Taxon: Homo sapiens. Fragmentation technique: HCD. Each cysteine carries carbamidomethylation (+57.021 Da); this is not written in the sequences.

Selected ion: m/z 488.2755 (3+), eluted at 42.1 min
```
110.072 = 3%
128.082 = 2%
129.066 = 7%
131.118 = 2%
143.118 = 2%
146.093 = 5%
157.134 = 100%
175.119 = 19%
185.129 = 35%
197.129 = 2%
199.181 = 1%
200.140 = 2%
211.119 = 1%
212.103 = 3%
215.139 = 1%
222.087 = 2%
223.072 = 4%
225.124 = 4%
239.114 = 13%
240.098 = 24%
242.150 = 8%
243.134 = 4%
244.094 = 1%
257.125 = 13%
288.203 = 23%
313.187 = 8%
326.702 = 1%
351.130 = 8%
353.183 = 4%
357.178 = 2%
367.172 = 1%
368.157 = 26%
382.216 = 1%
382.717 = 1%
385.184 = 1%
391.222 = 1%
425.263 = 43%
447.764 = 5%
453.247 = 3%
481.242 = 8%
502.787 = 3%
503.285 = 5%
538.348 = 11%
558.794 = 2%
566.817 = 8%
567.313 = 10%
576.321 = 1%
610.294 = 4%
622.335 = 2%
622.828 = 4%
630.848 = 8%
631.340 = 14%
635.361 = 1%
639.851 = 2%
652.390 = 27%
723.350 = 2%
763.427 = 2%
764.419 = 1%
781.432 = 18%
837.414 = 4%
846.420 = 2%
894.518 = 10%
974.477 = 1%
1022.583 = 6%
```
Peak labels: 110.072 = immonium H, 157.134 = a2, 175.119 = y1, 185.129 = b2, 215.139 = internal LE-CO, 225.124 = internal LE-H2O, 242.150 = internal LQ, 243.134 = internal LE, 244.094 = internal EN, 257.125 = internal QQ, 288.203 = y2, 313.187 = b3, 326.702 = y5(2+), 357.178 = internal LEN, 382.216 = y6-H2O(2+), 385.184 = internal QQQ, 391.222 = y6(2+), 425.263 = y3, 447.764 = y7(2+), 502.787 = y8-H2O(2+), 538.348 = y4, 566.817 = y9-H2O(2+), 567.313 = y9-NH3(2+), 630.848 = y10-H2O(2+), 631.340 = y10-NH3(2+), 635.361 = y5-NH3, 639.851 = y10(2+), 652.390 = y5, 763.427 = y6-H2O, 781.432 = y6, 894.518 = y7, 1022.583 = y8
Proposed peptide: ALQQQLENIHLR, 99%
Modified residues: none
Precursor error: -0.4 ppm
Explained intensity: 73%
Protein match: COMM domain-containing protein 10 (COMMD10, Q9Y6G5)